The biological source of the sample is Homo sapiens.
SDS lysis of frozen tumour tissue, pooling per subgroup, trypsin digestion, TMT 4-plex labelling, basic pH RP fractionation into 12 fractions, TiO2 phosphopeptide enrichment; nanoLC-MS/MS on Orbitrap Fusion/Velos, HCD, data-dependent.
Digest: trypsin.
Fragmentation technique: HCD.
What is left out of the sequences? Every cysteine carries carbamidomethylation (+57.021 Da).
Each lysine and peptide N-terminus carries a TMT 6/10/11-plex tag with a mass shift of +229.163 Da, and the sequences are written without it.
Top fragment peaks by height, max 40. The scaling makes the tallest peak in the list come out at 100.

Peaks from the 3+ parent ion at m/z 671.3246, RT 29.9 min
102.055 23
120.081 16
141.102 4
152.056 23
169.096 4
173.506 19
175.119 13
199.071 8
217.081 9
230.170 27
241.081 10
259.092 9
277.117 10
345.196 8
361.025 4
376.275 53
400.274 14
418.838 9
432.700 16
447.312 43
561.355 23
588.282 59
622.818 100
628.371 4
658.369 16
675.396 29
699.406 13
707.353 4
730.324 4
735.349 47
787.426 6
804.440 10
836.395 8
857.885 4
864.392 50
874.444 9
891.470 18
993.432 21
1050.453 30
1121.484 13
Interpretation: DGGEFEEGASENNAK, probability 0.99
Formula: C78[13C]8H132N20[15N]2O33; Error: -0.8 ppm; Share of listed intensity explained: 70%; Cleavages seen: 12 of 14; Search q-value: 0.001; Observed mass: 2010.952 Da; Specificity: one end was not made by the enzyme; Order not fixed by the main ion series: G2-E4
Peak identities: b4 = 588.28, y1 = 376.28, b6 = 864.39, b5 = 735.35, y2 = 447.31, b8 = 1050.45, y4 = 675.40, whole tag = 230.17, y3 = 561.36, imm(E) = 102.06, b7 = 993.43, y6 = 891.47, y4-17 = 658.37, imm(F) = 120.08, b9 = 1121.48, y5 = 804.44, int(EE-18) = 241.08, int(EF) = 277.12, y6-17 = 874.44, int(EE) = 259.09, int(SE) = 217.08, b1 = 345.20, int(SE-18) = 199.07, a6 = 836.40, a5 = 707.35